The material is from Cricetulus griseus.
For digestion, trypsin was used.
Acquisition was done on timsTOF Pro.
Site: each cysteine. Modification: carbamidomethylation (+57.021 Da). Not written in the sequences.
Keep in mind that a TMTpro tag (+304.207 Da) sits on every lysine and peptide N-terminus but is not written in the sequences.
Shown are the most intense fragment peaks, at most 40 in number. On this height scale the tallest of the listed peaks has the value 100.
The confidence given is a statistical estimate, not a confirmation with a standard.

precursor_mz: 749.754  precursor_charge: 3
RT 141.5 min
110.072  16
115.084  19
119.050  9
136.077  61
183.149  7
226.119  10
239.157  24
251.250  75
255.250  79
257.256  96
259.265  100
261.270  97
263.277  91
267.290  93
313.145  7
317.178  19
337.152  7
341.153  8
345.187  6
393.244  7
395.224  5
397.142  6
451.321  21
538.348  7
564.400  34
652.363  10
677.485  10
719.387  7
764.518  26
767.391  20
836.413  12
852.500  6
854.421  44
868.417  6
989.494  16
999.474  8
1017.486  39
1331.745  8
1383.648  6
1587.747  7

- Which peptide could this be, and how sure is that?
  AFEDSYPQLQSIIK
Confidence in the match: 99%

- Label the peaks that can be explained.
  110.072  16 ?
115.084  19 ?
119.050  9 ?
136.077  61 imm(Y)
183.149  7 ?
226.119  10 ?
239.157  24 ?
251.250  75 ?
255.250  79 ?
257.256  96 ?
259.265  100 ?
261.270  97 ?
263.277  91 ?
267.290  93 ?
313.145  7 ?
317.178  19 ?
337.152  7 ?
341.153  8 ?
345.187  6 ?
393.244  7 ?
395.224  5 ?
397.142  6 ?
451.321  21 y_1
538.348  7 ?
564.400  34 y_2
652.363  10 b_3
677.485  10 y_3
719.387  7 ?
764.518  26 y_4
767.391  20 b_4
836.413  12 b_5-18
852.500  6 ?
854.421  44 b_5
868.417  6 ?
989.494  16 a_6
999.474  8 b_6-18
1017.486  39 b_6
1331.745  8 ?
1383.648  6 ?
1587.747  7 ?

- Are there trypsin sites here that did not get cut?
  The peptide contains none.

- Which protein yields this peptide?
  VPS35 endosomal protein-sorting factor-like (A0A8C2MYP2), residues 581 to 594; the same sequence is also encoded elsewhere (other genes: 4).